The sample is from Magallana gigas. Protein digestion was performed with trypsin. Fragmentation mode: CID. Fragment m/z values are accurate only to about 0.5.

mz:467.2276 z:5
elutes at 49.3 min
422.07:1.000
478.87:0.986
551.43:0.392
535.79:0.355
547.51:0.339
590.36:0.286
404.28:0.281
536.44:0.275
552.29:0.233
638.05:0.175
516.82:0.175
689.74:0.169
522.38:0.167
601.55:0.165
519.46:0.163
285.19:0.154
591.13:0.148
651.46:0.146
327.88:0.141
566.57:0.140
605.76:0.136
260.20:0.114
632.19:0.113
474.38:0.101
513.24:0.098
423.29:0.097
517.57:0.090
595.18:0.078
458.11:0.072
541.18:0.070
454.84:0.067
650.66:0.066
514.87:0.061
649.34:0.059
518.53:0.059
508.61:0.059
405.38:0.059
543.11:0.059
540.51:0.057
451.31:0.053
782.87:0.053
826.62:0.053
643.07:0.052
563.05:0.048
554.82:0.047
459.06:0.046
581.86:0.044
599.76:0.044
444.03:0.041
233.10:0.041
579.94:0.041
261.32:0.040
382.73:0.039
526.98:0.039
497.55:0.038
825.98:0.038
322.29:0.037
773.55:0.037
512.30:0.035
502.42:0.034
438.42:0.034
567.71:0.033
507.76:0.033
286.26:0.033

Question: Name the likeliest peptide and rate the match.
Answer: FHHPYSWDMVKEKEEELK
Assignment confidence: 0.99

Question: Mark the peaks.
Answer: 260.20 = y2, 285.19 = b2, 404.28 = b3-H2O, 405.38 = b3-H2O isotope, 422.07 = b3, 516.82 = y8 2+, 519.46 = b4, 535.79 = b8 2+, 551.43 = y13 3+, 566.57 = y9 2+, 601.55 = b9 2+, 605.76 = b14 3+ or y14 3+, 632.19 = y10 2+, 638.05 = y15 3+, 689.74 = y11 2+, 825.98 = y13 2+

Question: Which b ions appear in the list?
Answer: b2, b3, b4, b8 and b9.

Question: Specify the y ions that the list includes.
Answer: y2, y8, y9, y10, y11, y13 and y15.

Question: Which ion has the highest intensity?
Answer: The signal at m/z 422.07 is annotated b3: the first 3 residues (FHH), charge 1+.